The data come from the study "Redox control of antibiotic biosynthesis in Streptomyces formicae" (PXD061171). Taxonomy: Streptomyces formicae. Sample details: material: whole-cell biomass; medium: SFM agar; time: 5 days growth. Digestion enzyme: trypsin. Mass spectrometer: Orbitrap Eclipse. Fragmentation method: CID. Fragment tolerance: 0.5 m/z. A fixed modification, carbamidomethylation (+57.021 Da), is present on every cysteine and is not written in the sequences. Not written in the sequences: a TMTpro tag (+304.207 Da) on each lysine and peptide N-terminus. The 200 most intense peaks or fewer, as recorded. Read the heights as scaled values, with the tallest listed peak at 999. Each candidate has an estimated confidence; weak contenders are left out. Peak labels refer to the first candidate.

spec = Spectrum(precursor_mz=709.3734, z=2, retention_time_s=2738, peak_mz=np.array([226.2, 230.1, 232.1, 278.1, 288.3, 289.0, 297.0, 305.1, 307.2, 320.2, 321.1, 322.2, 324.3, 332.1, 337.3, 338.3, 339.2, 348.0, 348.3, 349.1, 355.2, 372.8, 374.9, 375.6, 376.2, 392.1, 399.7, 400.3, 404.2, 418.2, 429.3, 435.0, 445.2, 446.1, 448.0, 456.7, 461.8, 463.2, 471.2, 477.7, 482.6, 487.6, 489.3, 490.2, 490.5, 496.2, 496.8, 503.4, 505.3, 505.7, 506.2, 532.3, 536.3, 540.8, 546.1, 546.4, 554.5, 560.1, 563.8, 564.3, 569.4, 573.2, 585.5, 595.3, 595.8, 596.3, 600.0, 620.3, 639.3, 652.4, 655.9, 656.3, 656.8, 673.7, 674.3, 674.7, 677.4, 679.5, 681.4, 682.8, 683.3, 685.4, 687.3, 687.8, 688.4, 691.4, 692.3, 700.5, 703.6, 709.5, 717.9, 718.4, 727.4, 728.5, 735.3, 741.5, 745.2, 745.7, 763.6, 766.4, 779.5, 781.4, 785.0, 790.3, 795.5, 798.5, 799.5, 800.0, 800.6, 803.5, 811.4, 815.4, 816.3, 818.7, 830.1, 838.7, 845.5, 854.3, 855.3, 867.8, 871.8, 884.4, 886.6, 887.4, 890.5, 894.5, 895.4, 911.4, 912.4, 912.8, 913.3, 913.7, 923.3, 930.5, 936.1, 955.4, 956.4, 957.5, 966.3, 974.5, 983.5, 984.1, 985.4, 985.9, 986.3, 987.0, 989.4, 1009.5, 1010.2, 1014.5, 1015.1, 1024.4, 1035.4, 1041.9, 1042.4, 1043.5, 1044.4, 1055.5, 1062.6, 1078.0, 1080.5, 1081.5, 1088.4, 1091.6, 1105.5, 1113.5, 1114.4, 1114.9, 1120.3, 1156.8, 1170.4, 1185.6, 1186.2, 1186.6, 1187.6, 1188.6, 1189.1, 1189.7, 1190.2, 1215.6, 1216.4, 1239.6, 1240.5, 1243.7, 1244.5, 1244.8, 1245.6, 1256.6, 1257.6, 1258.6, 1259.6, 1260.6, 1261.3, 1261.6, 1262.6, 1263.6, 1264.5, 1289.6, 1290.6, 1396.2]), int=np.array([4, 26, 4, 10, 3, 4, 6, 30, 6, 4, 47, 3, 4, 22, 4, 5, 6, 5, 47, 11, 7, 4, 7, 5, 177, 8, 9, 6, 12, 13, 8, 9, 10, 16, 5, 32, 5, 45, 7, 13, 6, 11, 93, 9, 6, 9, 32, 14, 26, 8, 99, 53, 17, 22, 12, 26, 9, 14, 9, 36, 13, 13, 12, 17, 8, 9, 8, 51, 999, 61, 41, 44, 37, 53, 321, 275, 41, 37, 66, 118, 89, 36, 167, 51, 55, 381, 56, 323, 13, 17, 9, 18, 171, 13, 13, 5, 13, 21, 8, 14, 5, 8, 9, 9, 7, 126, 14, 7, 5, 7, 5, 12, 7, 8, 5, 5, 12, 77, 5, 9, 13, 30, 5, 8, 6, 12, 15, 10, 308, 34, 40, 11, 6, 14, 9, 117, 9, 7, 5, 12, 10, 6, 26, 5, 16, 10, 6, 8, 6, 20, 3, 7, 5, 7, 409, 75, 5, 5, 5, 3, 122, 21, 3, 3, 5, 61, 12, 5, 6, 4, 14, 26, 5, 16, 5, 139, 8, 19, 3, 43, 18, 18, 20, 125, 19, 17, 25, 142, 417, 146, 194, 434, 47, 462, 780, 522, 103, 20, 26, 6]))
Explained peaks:
ion	m/z
y4+	506.2
y5+	620.3
y6+	691.4
y7+	854.3
y8+	955.4
y9+	1042.4
b1+	376.2
b2+	463.2
b3+	564.3
b4+	727.4
b5+	798.5
b6+	912.4
b8+	1080.5
b9+	1243.7
y2-NH3+	321.1
y4-NH3+	489.3
y6-NH3+	674.3
b3-H2O+	546.4
a1+	348.3
a6+	884.4
a9+	1215.6
p-H2O++	700.5
y4-NH3+ isotope	490.2
y6+ isotope	692.3
b4+ isotope	728.5
b5+ isotope	799.5
y7+ isotope	855.3
y8+ isotope	956.4
y9+ isotope	1043.5
b8+ isotope	1081.5
Call: ASTYANPAYR (prob. 99%)
Molecular formula: C57[13C]7H97N15[15N]2O19 | Precursor error: +0.0 ppm | Explained intensity: 32% | Bond coverage: 8 of 9 | Protein: Various polyols ABC transporter, periplasmic substrate-binding protein (KY5_1809, A0A291Q5R0) | Residues: 364-373 | Taxon: Streptomyces formicae | Stretches of unproven order: P7-A8